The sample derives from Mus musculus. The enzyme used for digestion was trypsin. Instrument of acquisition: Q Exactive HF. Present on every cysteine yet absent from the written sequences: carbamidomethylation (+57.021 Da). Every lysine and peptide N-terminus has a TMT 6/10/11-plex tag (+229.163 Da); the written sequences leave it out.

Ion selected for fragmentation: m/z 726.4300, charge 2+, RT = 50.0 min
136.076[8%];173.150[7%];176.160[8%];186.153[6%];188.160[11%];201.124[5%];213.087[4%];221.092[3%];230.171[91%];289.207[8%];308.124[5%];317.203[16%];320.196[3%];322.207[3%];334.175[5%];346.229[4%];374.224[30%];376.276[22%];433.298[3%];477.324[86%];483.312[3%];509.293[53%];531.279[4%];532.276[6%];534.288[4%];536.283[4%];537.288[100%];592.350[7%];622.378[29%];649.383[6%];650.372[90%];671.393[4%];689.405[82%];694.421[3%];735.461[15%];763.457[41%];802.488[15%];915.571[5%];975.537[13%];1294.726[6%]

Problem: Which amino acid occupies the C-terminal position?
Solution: Residue: lysine (K).

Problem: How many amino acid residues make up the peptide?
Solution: A total of 9 residues.

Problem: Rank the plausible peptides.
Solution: {"SGYLLPDTK": "secure"}

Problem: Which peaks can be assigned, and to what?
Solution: 376.28 -> y1, 477.32 -> y2, 592.35 -> y3, 689.41 -> y4, 802.49 -> y5, 915.57 -> y6, 317.20 -> b1, 374.22 -> b2, 537.29 -> b3, 650.37 -> b4, 763.46 -> b5, 975.54 -> b7, 671.39 -> y4-H2O, 289.21 -> a1, 346.23 -> a2, 509.29 -> a3, 622.38 -> a4, 735.46 -> a5, 213.09 -> int(PD), 221.09 -> int(GY), 334.18 -> int(GYL), 136.08 -> immonium Y, 230.17 -> intact tag

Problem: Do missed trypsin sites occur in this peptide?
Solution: No site was missed.

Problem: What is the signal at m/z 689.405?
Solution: Identity of m/z 689.405: y4 - the last 4 residues (PDTK), charge 1+.